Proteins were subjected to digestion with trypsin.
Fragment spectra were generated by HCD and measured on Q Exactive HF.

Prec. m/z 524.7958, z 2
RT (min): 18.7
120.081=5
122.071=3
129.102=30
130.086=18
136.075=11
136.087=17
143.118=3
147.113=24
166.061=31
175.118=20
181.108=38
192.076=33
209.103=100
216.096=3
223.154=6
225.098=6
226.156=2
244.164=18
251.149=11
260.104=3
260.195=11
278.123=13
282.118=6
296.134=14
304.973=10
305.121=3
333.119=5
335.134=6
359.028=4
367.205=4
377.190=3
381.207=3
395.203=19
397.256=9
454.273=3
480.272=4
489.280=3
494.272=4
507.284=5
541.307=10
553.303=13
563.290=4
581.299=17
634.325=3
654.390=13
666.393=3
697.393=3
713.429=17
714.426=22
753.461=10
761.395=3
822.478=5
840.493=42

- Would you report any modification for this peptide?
  Negative.

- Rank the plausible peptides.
  1. AHSVLSGHLK (99%)

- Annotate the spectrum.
  y1 (147.113) | y2 (260.195) | y3 (397.256) | y4 (454.273) | y5 (541.307) | y6 (654.390) | y7 (753.461) | y8 (840.493) | y9^2 (489.280) | b2 (209.103) | b3 (296.134) | b4 (395.203) | y1-H2O (129.102) | y1-NH3 (130.086) | y8-H2O (822.478) | y9-H2O^2 (480.272) | b3-H2O (278.123) | b4-H2O (377.190) | b7-H2O (634.325) | a2 (181.108) | internal HL-CO (223.154) | internal HS (225.098) | internal HL (251.149) | internal SGH (282.118)

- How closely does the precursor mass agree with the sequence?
  The calculated m/z equals 524.7985; accordingly, the error equals -5.2 ppm.

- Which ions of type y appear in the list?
  y1, y2, y3, y4, y5, y6, y7, y8 and y9.